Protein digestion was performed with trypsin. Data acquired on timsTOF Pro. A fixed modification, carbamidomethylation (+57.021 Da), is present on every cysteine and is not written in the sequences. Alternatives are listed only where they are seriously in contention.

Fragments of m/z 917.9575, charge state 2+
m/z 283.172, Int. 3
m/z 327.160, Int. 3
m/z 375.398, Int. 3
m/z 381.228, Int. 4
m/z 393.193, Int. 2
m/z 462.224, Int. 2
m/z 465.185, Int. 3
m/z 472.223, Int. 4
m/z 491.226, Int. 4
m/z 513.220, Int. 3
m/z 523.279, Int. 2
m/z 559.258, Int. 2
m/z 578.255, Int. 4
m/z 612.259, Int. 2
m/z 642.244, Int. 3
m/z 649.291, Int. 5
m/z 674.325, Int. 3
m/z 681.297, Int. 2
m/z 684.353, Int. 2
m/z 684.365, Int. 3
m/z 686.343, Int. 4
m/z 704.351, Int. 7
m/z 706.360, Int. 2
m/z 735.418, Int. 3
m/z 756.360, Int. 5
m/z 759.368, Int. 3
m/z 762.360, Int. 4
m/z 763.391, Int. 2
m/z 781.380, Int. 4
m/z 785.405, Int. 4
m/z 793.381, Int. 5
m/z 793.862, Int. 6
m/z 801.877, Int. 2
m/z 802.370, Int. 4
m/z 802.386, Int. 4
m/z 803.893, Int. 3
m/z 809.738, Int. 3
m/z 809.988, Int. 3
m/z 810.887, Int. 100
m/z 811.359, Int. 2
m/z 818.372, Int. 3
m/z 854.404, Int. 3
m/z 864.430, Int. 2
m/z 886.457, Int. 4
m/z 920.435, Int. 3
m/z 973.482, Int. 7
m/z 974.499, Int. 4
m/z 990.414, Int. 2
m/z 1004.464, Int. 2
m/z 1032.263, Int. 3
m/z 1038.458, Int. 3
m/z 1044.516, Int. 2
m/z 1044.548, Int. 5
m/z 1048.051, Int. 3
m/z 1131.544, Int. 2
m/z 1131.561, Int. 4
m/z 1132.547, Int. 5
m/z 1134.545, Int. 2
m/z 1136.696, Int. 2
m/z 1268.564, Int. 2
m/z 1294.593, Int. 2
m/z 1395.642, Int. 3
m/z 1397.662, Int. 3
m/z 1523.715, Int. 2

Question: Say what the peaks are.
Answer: int PQT (327.160), b5-H2O (523.279), y6 (684.365), b6-H2O (686.343), b6 (704.351), y14^2 (762.360), y7 (785.405), y15-H2O^2 (801.877), y15-NH3^2 (802.386), y15^2 (810.887), y8 (886.457), y9 (973.482), y10 (1044.516), y11 (1131.561), y13 (1395.642), y14 (1523.715)

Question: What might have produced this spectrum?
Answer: TLPQTYSASTTTTTPHK, 99%